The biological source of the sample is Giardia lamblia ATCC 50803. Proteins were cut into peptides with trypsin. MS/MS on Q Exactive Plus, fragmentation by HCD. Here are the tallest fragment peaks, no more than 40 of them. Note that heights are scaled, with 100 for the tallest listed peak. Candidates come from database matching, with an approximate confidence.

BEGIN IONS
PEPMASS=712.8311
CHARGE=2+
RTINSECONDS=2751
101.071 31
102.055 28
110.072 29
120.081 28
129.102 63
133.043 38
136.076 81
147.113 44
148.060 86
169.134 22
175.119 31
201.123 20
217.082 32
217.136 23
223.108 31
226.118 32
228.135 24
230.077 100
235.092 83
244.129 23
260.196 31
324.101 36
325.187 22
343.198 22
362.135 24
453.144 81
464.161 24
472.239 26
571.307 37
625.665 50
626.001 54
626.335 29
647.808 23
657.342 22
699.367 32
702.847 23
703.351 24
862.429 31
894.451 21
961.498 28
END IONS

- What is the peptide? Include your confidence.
  DKVEVQYVNDSE [99%]

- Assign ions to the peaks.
  101.071 imm. Q, 102.055 imm. E, 136.076 imm. Y, 148.060 y1, 217.082 y2-H2O, 226.118 b2-H2O, 235.092 y2, 244.129 b2, 325.187 b3-H2O, 343.198 b3, 464.161 y4, 472.239 b4, 571.307 b5, 699.367 b6, 862.429 b7, 961.498 b8

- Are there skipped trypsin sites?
  1 missed, following K2.